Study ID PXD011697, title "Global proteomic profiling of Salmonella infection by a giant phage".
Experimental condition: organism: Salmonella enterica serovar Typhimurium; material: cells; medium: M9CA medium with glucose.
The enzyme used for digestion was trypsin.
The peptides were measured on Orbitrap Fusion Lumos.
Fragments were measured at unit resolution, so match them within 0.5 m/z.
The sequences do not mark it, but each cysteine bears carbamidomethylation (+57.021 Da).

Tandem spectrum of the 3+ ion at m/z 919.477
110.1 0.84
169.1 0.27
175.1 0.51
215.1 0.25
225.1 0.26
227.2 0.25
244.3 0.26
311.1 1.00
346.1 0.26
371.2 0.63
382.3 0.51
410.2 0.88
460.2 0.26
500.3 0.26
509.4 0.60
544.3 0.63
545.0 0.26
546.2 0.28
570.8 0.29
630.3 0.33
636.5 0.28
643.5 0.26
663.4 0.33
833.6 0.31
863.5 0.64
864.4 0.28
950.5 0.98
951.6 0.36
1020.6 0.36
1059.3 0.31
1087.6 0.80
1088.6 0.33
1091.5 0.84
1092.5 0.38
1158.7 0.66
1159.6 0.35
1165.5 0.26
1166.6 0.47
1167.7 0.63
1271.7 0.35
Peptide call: [Gln->pyro-Glu]-QAQVVMHDQAPALIIAHSTVYEPVR [very high]
Modifications: cyclisation to pyroglutamate on the N-terminus
Molecular formula: C123H194N34O36S
Calculated mass: 2755.4116 Da
Explained intensity: 76%
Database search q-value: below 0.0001
Order taken from the database: Q1-Q3, H7-Q9, P11-A12, T19-V20, P23-V24
Fragment assignments:
m/z 110.1: immonium H
m/z 175.1: y1
m/z 311.1: b3
m/z 371.2: y3
m/z 410.2: b4
m/z 500.3: y4
m/z 509.4: b5
m/z 544.3: y9^2
m/z 546.2: b10^2
m/z 630.3: b12^2
m/z 636.5: y11^2
m/z 663.4: y5
m/z 833.6: y15^2
m/z 863.5: y7
m/z 864.4: y7 isotope
m/z 950.5: y8
m/z 951.6: y8 isotope
m/z 1020.6: b9
m/z 1059.3: y19^2
m/z 1087.6: y9
m/z 1088.6: y9 isotope
m/z 1091.5: b10
m/z 1092.5: b10 isotope
m/z 1158.7: y10
m/z 1159.6: y10 isotope
m/z 1165.5: y21-NH3^2 or y21-H2O^2
m/z 1271.7: y11